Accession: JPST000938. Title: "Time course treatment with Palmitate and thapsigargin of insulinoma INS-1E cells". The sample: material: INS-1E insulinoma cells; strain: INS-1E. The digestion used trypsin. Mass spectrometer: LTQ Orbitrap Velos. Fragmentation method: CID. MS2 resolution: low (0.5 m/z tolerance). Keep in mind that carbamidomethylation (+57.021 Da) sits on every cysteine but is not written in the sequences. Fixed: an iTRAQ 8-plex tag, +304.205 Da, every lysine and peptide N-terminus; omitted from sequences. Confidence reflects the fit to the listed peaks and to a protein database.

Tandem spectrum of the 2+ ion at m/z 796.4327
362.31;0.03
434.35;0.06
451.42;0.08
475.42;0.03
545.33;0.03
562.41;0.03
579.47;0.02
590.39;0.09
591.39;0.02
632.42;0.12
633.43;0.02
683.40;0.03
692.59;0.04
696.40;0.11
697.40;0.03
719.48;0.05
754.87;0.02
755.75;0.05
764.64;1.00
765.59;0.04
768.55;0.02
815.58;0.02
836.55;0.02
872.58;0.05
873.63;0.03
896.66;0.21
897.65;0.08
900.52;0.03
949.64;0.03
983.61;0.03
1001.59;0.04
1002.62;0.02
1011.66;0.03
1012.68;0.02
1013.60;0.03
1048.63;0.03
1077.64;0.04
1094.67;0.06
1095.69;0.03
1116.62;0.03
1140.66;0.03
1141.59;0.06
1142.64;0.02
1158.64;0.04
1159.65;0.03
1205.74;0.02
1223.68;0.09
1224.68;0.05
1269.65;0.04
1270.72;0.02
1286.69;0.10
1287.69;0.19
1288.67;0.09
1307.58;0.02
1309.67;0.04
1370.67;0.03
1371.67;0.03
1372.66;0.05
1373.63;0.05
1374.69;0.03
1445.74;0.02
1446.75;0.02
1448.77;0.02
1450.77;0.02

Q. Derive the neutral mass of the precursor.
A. Neutral mass = 2 × (m/z − 1.00728) = 1590.851 Da.

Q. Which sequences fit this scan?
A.
1. EM[Oxidation]DGFLQK (0.99)

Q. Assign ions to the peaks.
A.
451.42 y1
579.47 y2
692.59 y3
896.66 y5
1011.66 y6
1158.64 y7
696.40 b3
900.52 b5
1013.60 b6
1141.59 b7
562.41 y2-NH3
1140.66 y7-H2O
697.40 b3 isotope
897.65 y5 isotope
1012.68 y6 isotope
1142.64 b7 isotope
1159.65 y7 isotope

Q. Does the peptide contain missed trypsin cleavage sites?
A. Missed sites: 0.

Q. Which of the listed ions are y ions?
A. y1, y2, y3, y5, y6 and y7.